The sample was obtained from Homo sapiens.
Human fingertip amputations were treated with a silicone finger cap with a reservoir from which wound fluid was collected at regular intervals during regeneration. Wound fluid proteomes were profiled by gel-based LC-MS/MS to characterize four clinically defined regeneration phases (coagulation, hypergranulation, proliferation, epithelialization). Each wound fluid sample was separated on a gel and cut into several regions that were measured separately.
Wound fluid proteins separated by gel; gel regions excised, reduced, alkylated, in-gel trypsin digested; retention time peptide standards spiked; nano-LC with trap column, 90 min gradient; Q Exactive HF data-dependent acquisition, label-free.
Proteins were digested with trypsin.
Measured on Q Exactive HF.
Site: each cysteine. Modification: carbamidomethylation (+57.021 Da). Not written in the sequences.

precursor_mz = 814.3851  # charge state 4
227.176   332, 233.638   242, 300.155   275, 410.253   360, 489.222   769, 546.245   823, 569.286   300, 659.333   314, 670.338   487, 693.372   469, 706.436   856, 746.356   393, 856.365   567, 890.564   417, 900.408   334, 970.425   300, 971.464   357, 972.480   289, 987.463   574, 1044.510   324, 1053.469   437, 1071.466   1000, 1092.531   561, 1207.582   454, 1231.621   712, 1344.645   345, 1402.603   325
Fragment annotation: y4 at 489.222, y5 +G at 546.245, y6 +L at 659.333, y7 +S at 746.356, y12 at 1207.582, y13 +H at 1344.645, y19^2 at 987.463, y21^2 +PL at 1092.531, b4 at 410.253, b8 at 856.365, b10 +GG at 970.425, b11 +T at 1071.466, b11-18 at 1053.469, EGL internal at 300.155
Assignment: (+26.02)-RGGICNGDGGTPLVCEGLAHGVASFSLGPCGR - uncertain
Observed mass: 3253.511 Da